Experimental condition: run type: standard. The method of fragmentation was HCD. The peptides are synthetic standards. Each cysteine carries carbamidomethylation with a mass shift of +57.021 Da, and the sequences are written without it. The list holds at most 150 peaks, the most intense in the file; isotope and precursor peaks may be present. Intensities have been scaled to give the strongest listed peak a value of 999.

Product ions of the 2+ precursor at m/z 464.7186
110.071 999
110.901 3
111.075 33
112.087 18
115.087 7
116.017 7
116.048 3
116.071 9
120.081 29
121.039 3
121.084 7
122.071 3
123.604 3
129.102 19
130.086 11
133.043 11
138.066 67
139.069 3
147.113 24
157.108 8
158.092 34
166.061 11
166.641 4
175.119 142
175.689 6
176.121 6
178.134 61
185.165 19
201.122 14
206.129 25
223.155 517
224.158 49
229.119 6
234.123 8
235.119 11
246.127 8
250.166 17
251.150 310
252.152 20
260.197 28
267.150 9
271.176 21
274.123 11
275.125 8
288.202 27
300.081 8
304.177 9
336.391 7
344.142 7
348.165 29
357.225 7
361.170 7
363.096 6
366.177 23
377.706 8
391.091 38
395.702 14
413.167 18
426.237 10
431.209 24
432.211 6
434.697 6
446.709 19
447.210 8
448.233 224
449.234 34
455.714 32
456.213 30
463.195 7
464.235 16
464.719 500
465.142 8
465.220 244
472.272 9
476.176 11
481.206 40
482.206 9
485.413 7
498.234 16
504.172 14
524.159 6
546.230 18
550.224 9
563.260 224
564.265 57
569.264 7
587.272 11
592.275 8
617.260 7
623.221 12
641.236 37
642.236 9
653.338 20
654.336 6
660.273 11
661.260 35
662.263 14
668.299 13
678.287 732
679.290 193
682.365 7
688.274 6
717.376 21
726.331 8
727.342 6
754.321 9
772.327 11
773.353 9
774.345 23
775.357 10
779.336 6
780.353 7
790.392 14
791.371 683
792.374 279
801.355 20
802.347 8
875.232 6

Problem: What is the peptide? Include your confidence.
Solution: {"HLDDCLR": "secure, 99%"}

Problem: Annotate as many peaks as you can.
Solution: 175.12 is y1; 288.20 is y2; 448.23 is y3; 563.26 is y4; 678.29 is y5; 791.37 is y6; 251.15 is b2; 366.18 is b3; 481.21 is b4; 641.24 is b5; 754.32 is b6; 157.11 is y1-H2O; 158.09 is y1-NH3; 271.18 is y2-NH3; 431.21 is y3-NH3; 546.23 is y4-NH3; 660.27 is y5-H2O; 661.26 is y5-NH3; 773.35 is y6-H2O; 774.35 is y6-NH3; 348.17 is b3-H2O; 623.22 is b5-H2O; 223.16 is a2; 455.71 is precursor-H2O++; 464.72 is precursor++; 201.12 is LD-CO internal; 229.12 is LD internal; 246.13 is CL-CO internal; 274.12 is CL internal; 391.09 is DDC internal; 504.17 is LDDC internal; 110.07 is imm. H; 112.09 is imm. R-NH3; 133.04 is imm. C(cam); 111.08 is imm. H M+1; 176.12 is y1 M+1; 224.16 is a2 M+1; 252.15 is b2 M+1; 432.21 is y3-NH3 M+1; 449.23 is y3 M+1; 456.21 is precursor-H2O++ M+1; 465.22 is precursor++ M+1; 482.21 is b4 M+1; 564.27 is y4 M+1; 642.24 is b5 M+1; 662.26 is y5-NH3 M+1; 679.29 is y5 M+1; 792.37 is y6 M+1